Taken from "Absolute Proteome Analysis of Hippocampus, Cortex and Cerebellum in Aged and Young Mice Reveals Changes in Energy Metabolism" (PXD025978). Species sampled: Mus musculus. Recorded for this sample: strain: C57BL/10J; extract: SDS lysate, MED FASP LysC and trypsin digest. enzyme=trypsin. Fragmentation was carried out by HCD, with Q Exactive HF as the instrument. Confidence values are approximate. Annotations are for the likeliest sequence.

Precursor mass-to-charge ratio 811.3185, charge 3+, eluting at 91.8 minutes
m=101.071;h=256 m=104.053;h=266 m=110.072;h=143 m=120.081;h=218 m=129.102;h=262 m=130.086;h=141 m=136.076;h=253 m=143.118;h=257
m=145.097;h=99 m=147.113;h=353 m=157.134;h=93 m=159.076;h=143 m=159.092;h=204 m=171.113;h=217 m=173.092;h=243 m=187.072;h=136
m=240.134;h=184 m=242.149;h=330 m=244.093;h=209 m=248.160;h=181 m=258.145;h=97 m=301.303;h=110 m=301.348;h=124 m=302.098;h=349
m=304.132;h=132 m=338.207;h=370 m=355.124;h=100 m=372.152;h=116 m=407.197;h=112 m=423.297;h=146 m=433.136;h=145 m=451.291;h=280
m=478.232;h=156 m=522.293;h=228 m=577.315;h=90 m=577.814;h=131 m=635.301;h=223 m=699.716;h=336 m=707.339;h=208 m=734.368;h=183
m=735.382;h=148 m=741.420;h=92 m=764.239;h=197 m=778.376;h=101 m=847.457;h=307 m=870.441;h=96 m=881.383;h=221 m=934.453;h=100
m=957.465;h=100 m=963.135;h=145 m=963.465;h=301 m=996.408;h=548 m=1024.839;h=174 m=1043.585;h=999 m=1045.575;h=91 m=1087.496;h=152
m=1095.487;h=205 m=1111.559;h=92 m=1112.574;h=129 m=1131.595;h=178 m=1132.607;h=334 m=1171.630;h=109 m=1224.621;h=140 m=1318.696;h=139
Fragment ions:
ion	m/z
y1 +K	147.113
y3 +ME	407.197
y4 +A	478.232
y6 +TQ	707.339
y7 +A	778.376
y8 +C	881.383
y9 +D	996.408
y10 +V	1095.487
b2 +N(+0.98)A	187.072
b3 +D	302.098
b4 +M	433.136
b7 +SED	764.239
y1-H2O	129.102
y1-NH3	130.086
y2-H2O	258.145
a2	159.076
int. QQD	372.152
Imm-Q	101.071
Imm-M	104.053
Proposed peptide: N(+0.98)ADMSEDMQQDAVDCATQAMEK, probability 0.98
Precursor error: +2.2 ppm
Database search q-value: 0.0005
Organism: Mus musculus
Neutral mass: 2430.934 Da
Residues whose order the peaks leave open: N1-A2, S5-D7, M8-A12, T17-Q18, M20-E21